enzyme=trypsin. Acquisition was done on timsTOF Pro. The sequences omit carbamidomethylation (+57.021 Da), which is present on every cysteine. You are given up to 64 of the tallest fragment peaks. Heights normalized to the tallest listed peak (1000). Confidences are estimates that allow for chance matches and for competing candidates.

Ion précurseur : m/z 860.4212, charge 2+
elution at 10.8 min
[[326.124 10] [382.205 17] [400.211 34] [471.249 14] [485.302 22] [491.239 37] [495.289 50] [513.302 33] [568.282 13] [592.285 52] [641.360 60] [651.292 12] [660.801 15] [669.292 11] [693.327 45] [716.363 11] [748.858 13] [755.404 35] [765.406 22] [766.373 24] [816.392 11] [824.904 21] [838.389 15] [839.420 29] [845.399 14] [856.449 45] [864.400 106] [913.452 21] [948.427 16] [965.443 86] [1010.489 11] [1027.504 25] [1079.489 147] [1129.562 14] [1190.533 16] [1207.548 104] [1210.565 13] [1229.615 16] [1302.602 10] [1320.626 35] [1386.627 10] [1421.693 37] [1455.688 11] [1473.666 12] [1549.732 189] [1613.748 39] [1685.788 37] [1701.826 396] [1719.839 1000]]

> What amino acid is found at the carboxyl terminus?
K, lysine.

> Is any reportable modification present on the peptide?
No, none to report.

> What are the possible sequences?
AVQTLQNTGNTTDQTK
Confidence: confident

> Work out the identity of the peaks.
b4-H2O = 382.205, b4 = 400.211, a5 = 485.302, y4 = 491.239, b5-H2O = 495.289, b5 = 513.302, y5 = 592.285, b6 = 641.360, y6 = 693.327, b7 = 755.404, y14-H2O++ = 766.373, y15-NH3++ = 816.392, y15++ = 824.904, b8-NH3 = 839.420, b8 = 856.449, y8 = 864.400, b9 = 913.452, y9-NH3 = 948.427, y9 = 965.443, b10-NH3 = 1010.489, b10 = 1027.504, y10 = 1079.489, y11-NH3 = 1190.533, y11 = 1207.548, b12 = 1229.615, y12-H2O = 1302.602, y12 = 1320.626, y13 = 1421.693, b14-NH3 = 1455.688, y14 = 1549.732, p = 1719.839

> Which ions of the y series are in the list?
y4, y5, y6, y8, y9, y10, y11, y12, y13, y14 and y15.